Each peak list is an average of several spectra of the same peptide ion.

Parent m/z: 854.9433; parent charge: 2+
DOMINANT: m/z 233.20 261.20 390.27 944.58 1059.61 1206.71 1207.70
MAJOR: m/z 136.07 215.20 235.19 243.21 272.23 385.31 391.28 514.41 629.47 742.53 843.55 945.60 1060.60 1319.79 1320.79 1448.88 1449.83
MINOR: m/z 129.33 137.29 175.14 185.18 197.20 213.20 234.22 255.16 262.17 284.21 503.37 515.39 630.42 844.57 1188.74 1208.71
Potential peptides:
1) FLEIFDTTIDELPR, probability 0.99
Molecular formula: C79H121N17O25; Theoretical neutral mass: 1707.8720 Da; Cleavages seen: 12 of 13; Order not fixed by the main ion series: F1-L2
Assigned peaks: 233.20 [a2], 1206.71 [y10], 261.20 [b2], 1207.70 [y10+i], 390.27 [b3], 1059.61 [y9], 944.58 [y8], 514.41 [y4], 1060.60 [y9+i], 1319.79 [y11], 843.55 [y7], 272.23 [y2], 1320.79 [y11+i], 945.60 [y8+i], 629.47 [y5], 243.21 [b2-H2O], 385.31 [y3], 1448.88 [y12], 742.53 [y6], 1449.83 [y12+i], 391.28 [b3+i], 515.39 [y4+i], 175.14 [y1], 844.57 [y7+i], 255.16 [y2-NH3], 1188.74 [y10-H2O], 503.37 [b4], 630.42 [y5+i]

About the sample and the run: The sample material stems from Zea mays. Precursors were fragmented using HCD. Expect fragment mass errors of up to 0.5 m/z.